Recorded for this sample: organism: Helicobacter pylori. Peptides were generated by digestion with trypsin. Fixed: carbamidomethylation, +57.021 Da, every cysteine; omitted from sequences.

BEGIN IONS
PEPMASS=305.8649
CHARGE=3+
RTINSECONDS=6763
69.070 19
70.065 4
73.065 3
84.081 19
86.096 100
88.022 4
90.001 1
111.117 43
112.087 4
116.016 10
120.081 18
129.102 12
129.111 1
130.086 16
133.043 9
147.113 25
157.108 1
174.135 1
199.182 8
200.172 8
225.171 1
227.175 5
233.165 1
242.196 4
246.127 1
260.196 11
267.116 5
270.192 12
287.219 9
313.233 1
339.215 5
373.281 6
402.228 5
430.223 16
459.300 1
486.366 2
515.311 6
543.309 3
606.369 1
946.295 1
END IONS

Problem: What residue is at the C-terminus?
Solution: K (lysine).

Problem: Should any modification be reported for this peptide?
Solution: No reportable modification.

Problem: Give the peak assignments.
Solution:
147.113: y1
260.196: y2
373.281: y3
486.366: y4
270.192: b2
430.223: b3
543.309: b4
129.102: y1-H2O
130.086: y1-NH3
129.111: a1
242.196: a2
402.228: a3
515.311: a4
199.182: LL-CO internal
227.175: LL internal
84.081: immonium K-NH3
86.096: immonium L/I
112.087: immonium R-NH3
133.043: immonium C(cam)

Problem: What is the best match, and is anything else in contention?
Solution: RLCLLIK (prob. 0.99)